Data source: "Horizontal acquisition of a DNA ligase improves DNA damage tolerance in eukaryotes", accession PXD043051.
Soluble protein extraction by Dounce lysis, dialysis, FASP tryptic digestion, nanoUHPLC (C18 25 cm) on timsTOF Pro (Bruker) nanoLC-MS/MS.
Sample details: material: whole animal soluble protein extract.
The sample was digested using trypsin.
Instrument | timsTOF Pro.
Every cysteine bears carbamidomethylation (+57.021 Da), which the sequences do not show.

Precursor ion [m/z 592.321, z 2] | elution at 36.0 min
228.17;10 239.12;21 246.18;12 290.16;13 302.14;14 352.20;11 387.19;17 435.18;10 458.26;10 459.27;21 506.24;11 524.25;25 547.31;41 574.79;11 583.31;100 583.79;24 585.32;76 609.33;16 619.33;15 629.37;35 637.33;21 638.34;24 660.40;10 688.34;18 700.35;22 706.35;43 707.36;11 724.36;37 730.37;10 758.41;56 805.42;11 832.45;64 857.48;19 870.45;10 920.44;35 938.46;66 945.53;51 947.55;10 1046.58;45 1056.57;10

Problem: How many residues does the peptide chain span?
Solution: It has 11 residues.

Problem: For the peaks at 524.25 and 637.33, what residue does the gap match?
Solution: The match is leucine or isoleucine (L/I): gap 113.08, residue mass 113.08.

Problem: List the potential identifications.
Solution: HTIGDISVDVK 0.99

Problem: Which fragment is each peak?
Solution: 246.18 = y2+ | 547.31 = y5+ | 660.40 = y6+ | 832.45 = y8+ | 945.53 = y9+ | 1046.58 = y10+ | 239.12 = b2+ | 352.20 = b3+ | 524.25 = b5+ | 637.33 = b6+ | 724.36 = b7+ | 938.46 = b9+ | 228.17 = y2-H2O+ | 506.24 = b5-H2O+ | 619.33 = b6-H2O+ | 706.35 = b7-H2O+ | 805.42 = b8-H2O+ | 920.44 = b9-H2O+ | 609.33 = a6+ | 583.31 = p-H2O++ | 302.14 = int(SVD) | 387.19 = int(TIGD)